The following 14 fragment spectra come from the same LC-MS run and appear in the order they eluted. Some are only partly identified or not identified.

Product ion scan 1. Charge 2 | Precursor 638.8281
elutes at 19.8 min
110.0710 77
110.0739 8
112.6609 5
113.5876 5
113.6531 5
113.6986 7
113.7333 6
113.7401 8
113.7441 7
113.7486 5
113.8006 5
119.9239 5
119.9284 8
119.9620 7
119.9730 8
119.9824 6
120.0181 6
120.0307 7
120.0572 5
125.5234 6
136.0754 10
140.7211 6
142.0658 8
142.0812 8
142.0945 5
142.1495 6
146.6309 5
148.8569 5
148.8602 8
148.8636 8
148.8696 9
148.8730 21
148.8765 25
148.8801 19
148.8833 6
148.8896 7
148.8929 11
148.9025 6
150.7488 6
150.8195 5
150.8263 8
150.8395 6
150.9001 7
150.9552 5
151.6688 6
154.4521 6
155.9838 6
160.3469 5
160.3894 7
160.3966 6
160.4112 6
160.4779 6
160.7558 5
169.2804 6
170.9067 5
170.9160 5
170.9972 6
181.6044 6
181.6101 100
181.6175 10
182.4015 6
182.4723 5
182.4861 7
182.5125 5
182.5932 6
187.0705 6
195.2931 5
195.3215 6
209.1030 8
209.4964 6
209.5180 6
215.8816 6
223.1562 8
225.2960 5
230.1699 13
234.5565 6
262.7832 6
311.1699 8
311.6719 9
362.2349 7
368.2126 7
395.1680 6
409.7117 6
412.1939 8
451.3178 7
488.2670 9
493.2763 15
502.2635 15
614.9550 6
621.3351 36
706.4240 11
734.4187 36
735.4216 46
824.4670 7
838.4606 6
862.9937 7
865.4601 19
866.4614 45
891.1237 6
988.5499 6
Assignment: [+304.2071]-GMQLMHANA, probability 95%
Precursor mass error: +2.2 ppm
From protein: Gamma-interferon-inducible lysosomal thiol reductase (IFI30, P13284)
Neutral mass: 1275.642 Da
Termini: one end was not made by the enzyme
Matched peaks:
ion	m/z
imm. H	110.0710
y2-NH3	187.0705
b1	362.2349
y4-NH3	395.1680
y4	412.1939
b2	493.2763
b3	621.3351
a4	706.4240
b4	734.4187
b5	865.4601

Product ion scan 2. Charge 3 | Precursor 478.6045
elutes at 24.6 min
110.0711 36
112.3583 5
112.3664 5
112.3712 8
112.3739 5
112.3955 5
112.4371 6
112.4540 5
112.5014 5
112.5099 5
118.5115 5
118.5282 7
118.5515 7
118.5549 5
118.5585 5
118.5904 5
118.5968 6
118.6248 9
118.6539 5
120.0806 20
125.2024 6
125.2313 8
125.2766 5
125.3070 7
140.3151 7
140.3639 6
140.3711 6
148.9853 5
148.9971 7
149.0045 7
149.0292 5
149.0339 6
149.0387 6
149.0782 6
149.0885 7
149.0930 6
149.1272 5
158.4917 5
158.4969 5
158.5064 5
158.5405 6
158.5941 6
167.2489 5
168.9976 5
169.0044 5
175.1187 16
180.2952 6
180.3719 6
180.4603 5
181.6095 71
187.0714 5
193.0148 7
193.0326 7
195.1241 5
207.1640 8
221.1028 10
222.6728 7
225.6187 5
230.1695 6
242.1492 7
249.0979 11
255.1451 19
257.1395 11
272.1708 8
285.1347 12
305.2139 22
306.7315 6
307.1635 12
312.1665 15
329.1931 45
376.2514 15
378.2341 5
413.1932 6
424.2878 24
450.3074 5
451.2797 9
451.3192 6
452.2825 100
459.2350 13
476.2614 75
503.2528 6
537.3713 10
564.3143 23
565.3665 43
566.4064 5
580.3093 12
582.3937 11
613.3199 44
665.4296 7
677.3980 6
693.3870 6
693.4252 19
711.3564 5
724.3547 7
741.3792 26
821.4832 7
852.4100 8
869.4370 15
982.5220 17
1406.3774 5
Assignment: [+304.2071]-FLQQHFGPR, probability 99%
Precursor mass error: +1.2 ppm
From protein: Prenylcysteine oxidase 1-like (PCYOX1L, Q8NBM8)
Neutral mass: 1432.792 Da
Termini: one end was not made by the enzyme
Matched peaks:
ion	m/z
imm. H	110.0711
imm. F	120.0806
y1	175.1187
LQ internal	242.1492
y2-NH3	255.1451
HF-CO internal	257.1395
y2	272.1708
HF internal	285.1347
tag ion	305.2139
y5²⁺	307.1635
y3-NH3	312.1665
y3	329.1931
QHF internal	413.1932
a1	424.2878
b1	452.2825
y4-NH3	459.2350
y4	476.2614
a2	537.3713
b2	565.3665
y5	613.3199
a3	665.4296
b3	693.4252
y6-NH3	724.3547
y6	741.3792
b4	821.4832
y7-NH3	852.4100
y7	869.4370
y8	982.5220

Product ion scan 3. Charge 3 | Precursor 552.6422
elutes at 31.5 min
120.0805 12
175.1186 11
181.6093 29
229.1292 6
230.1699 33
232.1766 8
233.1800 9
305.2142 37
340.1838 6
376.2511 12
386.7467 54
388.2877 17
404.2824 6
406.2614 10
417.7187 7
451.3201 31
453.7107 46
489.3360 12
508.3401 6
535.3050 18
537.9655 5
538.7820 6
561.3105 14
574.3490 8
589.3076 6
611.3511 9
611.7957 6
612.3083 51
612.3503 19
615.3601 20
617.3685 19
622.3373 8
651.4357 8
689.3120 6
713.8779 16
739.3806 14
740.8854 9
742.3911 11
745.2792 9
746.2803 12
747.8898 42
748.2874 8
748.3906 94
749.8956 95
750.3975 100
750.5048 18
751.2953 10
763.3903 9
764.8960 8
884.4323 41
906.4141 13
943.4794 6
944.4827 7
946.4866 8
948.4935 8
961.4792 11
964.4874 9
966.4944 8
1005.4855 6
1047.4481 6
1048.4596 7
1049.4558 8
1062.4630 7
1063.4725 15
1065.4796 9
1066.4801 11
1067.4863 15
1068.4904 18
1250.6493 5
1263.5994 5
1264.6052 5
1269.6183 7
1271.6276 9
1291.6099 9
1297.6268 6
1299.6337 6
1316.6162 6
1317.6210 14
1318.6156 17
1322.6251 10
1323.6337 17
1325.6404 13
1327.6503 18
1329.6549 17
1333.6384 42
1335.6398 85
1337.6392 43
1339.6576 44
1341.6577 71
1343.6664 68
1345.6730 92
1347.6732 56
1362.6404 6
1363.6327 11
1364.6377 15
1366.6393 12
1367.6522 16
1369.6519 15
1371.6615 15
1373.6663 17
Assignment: [+304.2071]-TESFDVVTK[+304.2071] and a sodium ion in place of a proton (+21.982 Da), position not fixed by the fragments, probability 40%
Neutral mass: 1654.905 Da
Matched peaks:
ion	m/z
imm. F	120.0805
tag ion	305.2142
b1	406.2614
y1	451.3201
b2	535.3050
y7²⁺	561.3105
b3	622.3373
y3	651.4357
y4	750.5048
b5	906.4141
b6	1005.4855
y8	1250.6493

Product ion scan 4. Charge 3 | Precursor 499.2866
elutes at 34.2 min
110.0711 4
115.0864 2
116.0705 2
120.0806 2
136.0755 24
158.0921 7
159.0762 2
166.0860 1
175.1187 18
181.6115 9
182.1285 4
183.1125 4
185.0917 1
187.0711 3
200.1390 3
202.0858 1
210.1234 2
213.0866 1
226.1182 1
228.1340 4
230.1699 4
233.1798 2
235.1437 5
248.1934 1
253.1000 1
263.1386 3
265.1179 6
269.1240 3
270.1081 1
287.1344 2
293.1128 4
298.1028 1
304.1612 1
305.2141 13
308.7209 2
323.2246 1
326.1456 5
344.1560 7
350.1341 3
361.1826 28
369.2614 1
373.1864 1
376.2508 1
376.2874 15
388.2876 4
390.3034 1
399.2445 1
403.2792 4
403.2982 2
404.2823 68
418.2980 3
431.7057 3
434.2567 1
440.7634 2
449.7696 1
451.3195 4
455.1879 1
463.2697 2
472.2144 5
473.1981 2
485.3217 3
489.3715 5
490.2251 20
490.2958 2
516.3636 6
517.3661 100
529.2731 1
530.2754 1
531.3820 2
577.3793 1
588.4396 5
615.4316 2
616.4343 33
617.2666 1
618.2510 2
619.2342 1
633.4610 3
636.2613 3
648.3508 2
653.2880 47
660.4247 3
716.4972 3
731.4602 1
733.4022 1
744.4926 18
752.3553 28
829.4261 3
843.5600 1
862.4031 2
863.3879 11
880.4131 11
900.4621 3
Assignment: [+304.2071]-VLVQVYEGER, probability 99%
Precursor mass error: +0.9 ppm
From protein: Heat shock-related 70 kDa protein 2 (HSPA2, P54652)
Neutral mass: 1494.838 Da
Termini: one end was not made by the enzyme
Matched peaks:
ion	m/z
imm. Y	136.0755
y1-NH3	158.0921
EG-CO internal	159.0762
y1	175.1187
EG internal	187.0711
VQ-CO internal	200.1390
VQ internal	228.1340
VY-CO internal	235.1437
VY internal	263.1386
YE-CO internal	265.1179
y2-NH3	287.1344
YE internal	293.1128
y2	304.1612
tag ion	305.2141
y3-NH3	344.1560
YEG internal	350.1341
y3	361.1826
a1	376.2874
b1	404.2823
y7-H2O²⁺	431.7057
y4-H2O	472.2144
y4-NH3	473.1981
a2	489.3715
y4	490.2251
b2	517.3661
a3	588.4396
b3	616.4343
y5-NH3	636.2613
y5	653.2880
a4	716.4972
b4	744.4926
y6	752.3553
b5	843.5600
y7-H2O	862.4031
y7-NH3	863.3879
y7	880.4131

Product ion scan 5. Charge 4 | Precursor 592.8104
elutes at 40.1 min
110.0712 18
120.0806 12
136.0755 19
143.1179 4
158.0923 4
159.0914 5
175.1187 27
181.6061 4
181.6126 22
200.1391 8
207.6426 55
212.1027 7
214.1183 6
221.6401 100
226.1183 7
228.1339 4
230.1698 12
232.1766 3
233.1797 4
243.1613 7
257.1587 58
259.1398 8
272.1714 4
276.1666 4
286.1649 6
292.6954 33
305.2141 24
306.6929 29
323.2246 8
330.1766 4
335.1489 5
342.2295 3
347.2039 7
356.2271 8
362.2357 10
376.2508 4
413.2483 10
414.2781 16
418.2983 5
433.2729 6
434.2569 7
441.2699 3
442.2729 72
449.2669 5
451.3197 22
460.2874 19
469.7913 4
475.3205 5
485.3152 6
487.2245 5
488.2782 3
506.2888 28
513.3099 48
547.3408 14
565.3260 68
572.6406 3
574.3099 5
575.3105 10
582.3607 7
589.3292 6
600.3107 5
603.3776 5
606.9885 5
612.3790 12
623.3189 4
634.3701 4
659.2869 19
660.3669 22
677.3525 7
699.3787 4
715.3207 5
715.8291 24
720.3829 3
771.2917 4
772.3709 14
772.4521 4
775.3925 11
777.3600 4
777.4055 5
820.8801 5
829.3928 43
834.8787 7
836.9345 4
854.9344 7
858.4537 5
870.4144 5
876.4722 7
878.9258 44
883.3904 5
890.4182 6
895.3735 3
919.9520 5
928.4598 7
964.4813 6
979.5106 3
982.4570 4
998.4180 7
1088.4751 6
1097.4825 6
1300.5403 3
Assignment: [+304.2071]-HAVVNLINYQDDAELATR with a sodium ion in place of a proton (+21.982 Da) (unlocalised), probability 90%
From protein: Catenin beta-1 (CTNNB1, P35222)
Neutral mass: 2367.212 Da
Matched peaks:
ion	m/z
imm. H	110.0712
imm. Y	136.0755
y1-NH3	158.0923
y1	175.1187
NL-CO internal	200.1391
VN internal	214.1183
b1²⁺	221.6401
NL internal	228.1339
b2²⁺	257.1587
y2-NH3	259.1398
y2	276.1666
y5-H2O²⁺	286.1649
tag ion	305.2141
b3²⁺	306.6929
y3-NH3	330.1766
y3	347.2039
b4²⁺	356.2271
b5²⁺	413.2483
a1	414.2781
b1	442.2729
y4	460.2874
b6²⁺	469.7913
a2	485.3152
b2	513.3099
y5	589.3292
b3	612.3790
y11²⁺	659.2869
y6	660.3669
y12²⁺	715.8291
y13²⁺	772.3709
y7	775.3925
y14-NH3²⁺	820.8801
y14²⁺	829.3928
b12²⁺	854.9344
y15-NH3²⁺	870.4144
y15²⁺	878.9258
y8-NH3	895.3735
y16-NH3²⁺	919.9520
y16²⁺	928.4598
y11-NH3	1300.5403

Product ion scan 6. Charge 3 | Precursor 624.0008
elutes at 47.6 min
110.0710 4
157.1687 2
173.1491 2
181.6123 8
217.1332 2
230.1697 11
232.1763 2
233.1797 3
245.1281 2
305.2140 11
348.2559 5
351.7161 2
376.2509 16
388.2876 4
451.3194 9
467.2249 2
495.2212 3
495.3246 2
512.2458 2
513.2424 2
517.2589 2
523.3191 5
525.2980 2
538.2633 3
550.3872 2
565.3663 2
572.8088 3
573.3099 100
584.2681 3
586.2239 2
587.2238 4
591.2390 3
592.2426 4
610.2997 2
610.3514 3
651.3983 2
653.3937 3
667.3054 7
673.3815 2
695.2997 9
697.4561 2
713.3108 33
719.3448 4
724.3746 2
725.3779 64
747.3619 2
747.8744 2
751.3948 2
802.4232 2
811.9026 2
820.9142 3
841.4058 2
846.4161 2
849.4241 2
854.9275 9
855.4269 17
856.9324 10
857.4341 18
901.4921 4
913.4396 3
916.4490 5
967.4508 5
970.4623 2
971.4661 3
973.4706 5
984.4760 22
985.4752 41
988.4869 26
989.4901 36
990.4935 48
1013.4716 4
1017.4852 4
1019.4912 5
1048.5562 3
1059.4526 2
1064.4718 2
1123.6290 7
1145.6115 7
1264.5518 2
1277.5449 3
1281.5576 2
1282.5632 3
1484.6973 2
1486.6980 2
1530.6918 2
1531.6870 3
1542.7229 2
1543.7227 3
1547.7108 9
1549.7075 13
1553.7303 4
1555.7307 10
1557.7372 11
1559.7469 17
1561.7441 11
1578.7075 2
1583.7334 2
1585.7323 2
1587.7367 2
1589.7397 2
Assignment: [+304.2071]-AFSDPFVEAEK[+304.2071], carrying a sodium ion in place of a proton (+21.982 Da) at an undetermined site, probability 90%
From protein: Heat shock 70 kDa protein 4 (HSPA4, P34932)
Neutral mass: 1868.981 Da
Matched peaks:
ion	m/z
tag ion	305.2140
a1	348.2559
b1	376.2509
y1	451.3194
PFVE[+21.9819] internal	495.2212
a2	495.3246
b2	523.3191
y7²⁺	573.3099
b3	610.3514
y3	651.3983
PFVE[+21.9819]AE internal	695.2997
b4	725.3779
y10²⁺	747.8744
y4	802.4232
y5	901.4921
y6	1048.5562
y7	1145.6115

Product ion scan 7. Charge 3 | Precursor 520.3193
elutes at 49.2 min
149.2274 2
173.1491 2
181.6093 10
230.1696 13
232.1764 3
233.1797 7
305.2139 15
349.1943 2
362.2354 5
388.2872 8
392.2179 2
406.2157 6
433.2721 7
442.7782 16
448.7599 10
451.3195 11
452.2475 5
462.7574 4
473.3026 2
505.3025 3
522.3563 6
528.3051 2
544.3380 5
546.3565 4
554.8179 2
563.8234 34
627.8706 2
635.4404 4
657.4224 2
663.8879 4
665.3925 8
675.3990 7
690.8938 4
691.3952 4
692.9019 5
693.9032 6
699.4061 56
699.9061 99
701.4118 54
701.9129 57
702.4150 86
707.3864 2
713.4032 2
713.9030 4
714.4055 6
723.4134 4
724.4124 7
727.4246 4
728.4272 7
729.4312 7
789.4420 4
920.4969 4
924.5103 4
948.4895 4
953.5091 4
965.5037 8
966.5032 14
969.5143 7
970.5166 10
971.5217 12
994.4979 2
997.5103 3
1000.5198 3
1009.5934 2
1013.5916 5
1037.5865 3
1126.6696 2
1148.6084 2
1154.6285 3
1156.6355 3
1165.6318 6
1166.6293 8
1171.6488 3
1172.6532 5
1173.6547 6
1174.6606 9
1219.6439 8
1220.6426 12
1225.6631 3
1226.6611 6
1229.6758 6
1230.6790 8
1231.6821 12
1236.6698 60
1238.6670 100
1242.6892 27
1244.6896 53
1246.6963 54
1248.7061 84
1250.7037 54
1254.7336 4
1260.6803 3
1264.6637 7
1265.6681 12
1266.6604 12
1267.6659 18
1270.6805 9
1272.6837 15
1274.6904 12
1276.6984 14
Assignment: no peptide assigned
Neutral mass: 1557.936 Da

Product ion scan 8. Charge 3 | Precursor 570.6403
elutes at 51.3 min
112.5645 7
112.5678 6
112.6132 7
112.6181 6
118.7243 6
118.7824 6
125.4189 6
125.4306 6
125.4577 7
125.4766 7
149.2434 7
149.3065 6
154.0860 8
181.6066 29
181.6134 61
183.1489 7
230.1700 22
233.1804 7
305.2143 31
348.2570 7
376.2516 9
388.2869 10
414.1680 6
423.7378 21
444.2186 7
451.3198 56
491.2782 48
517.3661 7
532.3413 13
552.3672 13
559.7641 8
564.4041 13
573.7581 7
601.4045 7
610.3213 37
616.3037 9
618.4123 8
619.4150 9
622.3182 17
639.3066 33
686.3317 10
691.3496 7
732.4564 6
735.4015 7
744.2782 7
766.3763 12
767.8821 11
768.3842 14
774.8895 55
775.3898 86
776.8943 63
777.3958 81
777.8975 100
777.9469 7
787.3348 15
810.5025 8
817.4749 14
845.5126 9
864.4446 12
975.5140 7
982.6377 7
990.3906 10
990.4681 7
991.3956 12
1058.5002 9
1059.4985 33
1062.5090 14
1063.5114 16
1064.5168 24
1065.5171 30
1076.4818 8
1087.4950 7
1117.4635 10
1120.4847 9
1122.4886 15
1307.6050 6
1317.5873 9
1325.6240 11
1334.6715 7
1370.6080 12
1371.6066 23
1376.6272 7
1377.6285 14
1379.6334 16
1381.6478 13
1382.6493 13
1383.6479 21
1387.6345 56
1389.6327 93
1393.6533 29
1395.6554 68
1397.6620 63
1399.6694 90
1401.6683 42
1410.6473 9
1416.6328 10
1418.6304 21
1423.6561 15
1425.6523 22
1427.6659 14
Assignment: [+304.2071]-ADMLEMELK[+304.2071] + a sodium ion in place of a proton (+21.982 Da) (site open), probability 40%
Neutral mass: 1708.899 Da
Matched peaks:
ion	m/z
tag ion	305.2143
a1	348.2570
b1	376.2516
y4²⁺	423.7378
y1	451.3198
b2	491.2782
y2	564.4041
y7²⁺	610.3213
b3	622.3182
b4	735.4015
b5	864.4446
y5	975.5140
y8	1334.6715

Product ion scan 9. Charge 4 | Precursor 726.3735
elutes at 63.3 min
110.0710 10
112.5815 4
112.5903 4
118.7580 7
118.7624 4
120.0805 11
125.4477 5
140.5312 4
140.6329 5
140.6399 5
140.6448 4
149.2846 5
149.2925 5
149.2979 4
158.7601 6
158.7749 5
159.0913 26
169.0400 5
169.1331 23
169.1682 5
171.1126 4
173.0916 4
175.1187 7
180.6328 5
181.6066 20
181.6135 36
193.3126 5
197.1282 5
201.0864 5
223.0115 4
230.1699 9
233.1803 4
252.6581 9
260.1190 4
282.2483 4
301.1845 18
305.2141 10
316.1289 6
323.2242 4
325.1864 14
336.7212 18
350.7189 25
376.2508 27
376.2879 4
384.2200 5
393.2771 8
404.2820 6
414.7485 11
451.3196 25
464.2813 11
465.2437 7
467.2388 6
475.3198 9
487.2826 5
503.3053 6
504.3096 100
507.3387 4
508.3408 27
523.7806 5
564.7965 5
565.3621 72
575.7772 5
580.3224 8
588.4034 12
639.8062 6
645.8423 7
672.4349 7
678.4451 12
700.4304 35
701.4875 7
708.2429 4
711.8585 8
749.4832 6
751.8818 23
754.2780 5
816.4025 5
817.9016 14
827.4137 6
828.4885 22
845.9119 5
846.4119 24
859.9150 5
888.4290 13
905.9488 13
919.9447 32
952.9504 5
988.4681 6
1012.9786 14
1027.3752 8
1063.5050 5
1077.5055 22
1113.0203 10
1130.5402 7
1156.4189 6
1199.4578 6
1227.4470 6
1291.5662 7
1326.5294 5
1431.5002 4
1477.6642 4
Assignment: unidentified
Neutral mass: 2901.465 Da

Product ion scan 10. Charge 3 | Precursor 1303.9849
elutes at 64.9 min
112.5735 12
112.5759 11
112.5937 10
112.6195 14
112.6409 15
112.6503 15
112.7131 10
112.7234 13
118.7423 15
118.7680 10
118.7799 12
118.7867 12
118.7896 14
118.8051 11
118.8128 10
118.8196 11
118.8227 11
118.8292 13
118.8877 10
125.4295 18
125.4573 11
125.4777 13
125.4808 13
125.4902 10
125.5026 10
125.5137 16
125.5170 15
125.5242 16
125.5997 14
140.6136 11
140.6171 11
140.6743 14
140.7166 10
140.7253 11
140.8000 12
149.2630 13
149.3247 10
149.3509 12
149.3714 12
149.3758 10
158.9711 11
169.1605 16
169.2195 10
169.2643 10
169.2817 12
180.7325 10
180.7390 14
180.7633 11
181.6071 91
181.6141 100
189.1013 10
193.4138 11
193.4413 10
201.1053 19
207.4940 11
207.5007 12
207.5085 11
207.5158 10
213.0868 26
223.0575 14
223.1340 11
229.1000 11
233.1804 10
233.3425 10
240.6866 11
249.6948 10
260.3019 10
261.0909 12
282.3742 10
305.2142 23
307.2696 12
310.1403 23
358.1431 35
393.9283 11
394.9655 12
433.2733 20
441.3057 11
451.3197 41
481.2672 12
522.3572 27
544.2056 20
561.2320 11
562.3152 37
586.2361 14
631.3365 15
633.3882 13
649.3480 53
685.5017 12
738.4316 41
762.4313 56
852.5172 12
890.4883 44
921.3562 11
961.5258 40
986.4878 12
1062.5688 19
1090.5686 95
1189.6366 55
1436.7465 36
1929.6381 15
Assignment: [+304.2071]-QESLQAEVIPDPMEGEQTWPTEEELSEAK[+304.2071] selected as M+1, probability 90%
From protein: Pre-rRNA-processing protein TSR1 homolog (TSR1, Q2NL82)
Neutral mass: 3908.933 Da (M+1 peak)
Matched peaks:
ion	m/z
tag ion	305.2142
PDP internal	310.1403
PME internal	358.1431
b1	433.2733
y1	451.3197
y2	522.3572
PMEGE internal	544.2056
b2	562.3152
PTEEE internal	586.2361
b3-H2O	631.3365
y3-H2O	633.3882
b3	649.3480
y4	738.4316
b4	762.4313
b5	890.4883
b6	961.5258
a7	1062.5688
b7	1090.5686
b8	1189.6366
y10	1436.7465

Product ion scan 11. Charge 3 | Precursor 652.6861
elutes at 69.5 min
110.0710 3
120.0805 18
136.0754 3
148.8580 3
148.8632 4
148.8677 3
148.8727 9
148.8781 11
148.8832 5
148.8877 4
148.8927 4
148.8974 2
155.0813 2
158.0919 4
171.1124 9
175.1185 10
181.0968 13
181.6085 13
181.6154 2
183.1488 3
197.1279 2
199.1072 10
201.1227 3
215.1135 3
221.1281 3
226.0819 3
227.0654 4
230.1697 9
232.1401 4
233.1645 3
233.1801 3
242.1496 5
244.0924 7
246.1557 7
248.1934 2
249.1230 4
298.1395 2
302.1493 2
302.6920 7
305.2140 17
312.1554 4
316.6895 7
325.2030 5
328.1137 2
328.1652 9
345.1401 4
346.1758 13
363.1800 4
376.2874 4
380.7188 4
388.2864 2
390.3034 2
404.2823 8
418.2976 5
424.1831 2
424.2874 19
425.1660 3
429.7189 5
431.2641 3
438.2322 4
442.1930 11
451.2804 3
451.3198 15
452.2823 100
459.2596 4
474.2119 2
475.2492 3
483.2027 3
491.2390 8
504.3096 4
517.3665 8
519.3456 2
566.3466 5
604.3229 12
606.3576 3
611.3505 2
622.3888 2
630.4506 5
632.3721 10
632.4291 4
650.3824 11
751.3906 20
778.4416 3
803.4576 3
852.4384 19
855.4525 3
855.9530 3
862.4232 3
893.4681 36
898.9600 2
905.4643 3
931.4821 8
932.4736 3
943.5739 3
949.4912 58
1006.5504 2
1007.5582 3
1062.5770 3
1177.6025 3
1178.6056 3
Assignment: [+304.2071]-FPTQDLPTFIQMGR selected as M+1, probability 90%
Neutral mass: 1955.036 Da (M+1 peak)
Matched peaks:
ion	m/z
imm. F	120.0805
y1-NH3	158.0919
PT-CO internal	171.1124
y1	175.1185
PT-H2O internal	181.0968
PT internal	199.1072
y2-NH3	215.1135
TF-CO internal	221.1281
y2	232.1401
IQ internal	242.1496
QD internal	244.0924
TF internal	249.1230
tag ion	305.2140
PTF-H2O internal	328.1652
TQD internal	345.1401
PTF internal	346.1758
y3	363.1800
a1	424.2874
PTQD internal	442.1930
b1	452.2823
LPTF internal	459.2596
y4-NH3	474.2119
y8²⁺	475.2492
y4	491.2390
y5	604.3229
a3	622.3888
b3-H2O	632.3721
b3	650.3824
y6	751.3906
b4	778.4416
y7	852.4384
b5	893.4681
y8-H2O	931.4821
y8-NH3	932.4736
y8	949.4912
b6	1006.5504
b6+i	1007.5582
y9	1062.5770
y10	1177.6025
y10+i	1178.6056

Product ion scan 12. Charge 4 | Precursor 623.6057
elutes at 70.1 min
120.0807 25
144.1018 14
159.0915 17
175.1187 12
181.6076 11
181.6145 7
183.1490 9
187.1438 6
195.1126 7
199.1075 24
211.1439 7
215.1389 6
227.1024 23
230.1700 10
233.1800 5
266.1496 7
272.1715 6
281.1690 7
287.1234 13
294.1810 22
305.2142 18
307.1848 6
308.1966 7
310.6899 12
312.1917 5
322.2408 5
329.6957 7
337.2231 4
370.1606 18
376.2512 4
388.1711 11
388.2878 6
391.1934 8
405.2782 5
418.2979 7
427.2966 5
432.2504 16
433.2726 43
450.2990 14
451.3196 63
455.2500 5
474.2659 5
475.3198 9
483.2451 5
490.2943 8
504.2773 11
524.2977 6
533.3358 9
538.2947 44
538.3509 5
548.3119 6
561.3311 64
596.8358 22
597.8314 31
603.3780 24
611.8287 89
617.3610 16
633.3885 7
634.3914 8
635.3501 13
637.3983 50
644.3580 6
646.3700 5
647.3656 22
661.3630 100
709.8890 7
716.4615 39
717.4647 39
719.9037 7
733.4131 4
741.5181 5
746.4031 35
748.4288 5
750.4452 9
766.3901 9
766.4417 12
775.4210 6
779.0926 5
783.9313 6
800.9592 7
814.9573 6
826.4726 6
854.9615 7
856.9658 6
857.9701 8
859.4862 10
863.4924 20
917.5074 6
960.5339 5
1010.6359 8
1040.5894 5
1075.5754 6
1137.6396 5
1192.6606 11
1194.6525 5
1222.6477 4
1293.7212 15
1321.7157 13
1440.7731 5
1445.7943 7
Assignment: no peptide assigned
Neutral mass: 2490.394 Da

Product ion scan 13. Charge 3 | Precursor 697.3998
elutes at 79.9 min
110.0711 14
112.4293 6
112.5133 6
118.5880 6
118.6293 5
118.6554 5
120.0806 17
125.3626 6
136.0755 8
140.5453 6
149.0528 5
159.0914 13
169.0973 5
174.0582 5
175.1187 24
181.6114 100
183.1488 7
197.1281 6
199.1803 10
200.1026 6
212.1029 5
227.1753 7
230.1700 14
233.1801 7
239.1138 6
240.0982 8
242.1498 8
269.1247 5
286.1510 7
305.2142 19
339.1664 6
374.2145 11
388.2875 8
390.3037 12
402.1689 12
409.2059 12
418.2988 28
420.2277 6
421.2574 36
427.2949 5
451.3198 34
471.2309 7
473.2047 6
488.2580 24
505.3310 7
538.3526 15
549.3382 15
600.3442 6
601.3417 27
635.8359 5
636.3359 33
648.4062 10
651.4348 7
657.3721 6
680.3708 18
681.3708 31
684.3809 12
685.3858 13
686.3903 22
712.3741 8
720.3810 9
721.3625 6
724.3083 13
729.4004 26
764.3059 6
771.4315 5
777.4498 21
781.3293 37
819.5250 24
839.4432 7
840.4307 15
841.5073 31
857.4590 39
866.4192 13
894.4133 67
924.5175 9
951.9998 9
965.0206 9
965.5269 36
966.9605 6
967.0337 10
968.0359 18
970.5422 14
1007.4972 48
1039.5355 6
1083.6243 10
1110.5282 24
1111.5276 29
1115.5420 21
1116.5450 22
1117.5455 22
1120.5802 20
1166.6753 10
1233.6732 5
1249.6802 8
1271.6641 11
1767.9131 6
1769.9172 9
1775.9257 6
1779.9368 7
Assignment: [+304.2071]-LMVEFPLDPALSK[+304.2071] with a sodium ion in place of a proton (+21.982 Da) (unlocalised), probability 90%
From protein: Pre-mRNA-splicing factor ATP-dependent RNA helicase PRP16 (DHX38, Q92620)
Neutral mass: 2089.178 Da
Matched peaks:
ion	m/z
imm. F	120.0806
tag ion	305.2142
a1	390.3037
b1	418.2988
y1	451.3198
y2	538.3526
b2	549.3382
b3	648.4062
y3	651.4348
y9²⁺	657.3721
y11²⁺	771.4315
b4	777.4498
y5	819.5250
b5	924.5175
y8	1166.6753
b8	1271.6641

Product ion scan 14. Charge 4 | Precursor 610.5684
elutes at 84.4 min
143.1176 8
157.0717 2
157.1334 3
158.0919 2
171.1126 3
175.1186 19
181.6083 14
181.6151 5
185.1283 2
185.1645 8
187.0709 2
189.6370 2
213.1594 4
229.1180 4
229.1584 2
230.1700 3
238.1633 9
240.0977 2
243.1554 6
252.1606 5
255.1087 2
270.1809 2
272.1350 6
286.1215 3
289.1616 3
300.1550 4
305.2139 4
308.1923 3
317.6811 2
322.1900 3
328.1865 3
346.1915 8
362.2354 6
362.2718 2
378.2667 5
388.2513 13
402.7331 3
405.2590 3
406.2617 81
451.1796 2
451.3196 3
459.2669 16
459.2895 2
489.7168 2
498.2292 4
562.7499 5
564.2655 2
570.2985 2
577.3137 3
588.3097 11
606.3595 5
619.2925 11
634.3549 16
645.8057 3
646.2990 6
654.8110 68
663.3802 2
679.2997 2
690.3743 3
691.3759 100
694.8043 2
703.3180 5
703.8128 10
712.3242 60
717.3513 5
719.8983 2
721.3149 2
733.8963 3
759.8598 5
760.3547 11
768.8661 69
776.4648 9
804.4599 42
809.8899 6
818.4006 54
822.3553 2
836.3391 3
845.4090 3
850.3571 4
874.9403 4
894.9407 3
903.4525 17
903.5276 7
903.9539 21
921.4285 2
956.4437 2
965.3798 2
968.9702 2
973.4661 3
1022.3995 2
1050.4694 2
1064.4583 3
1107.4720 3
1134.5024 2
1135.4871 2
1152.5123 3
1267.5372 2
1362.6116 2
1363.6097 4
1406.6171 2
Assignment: unidentified
Neutral mass: 2438.244 Da

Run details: The sample comes from Homo sapiens. The study asks why Merkel cell carcinoma cells are sensitive to PRMT5 inhibition. Cells were treated with a PRMT5 inhibitor for 4, 8 or 12 days and profiled by multiplexed TMT proteomics, alongside CRISPR screening and transcriptome analysis of detained intron splicing. Sample details: material: Merkel cell carcinoma cells. The digestion used trypsin. Recorded with HCD fragmentation (instrument: Orbitrap Eclipse).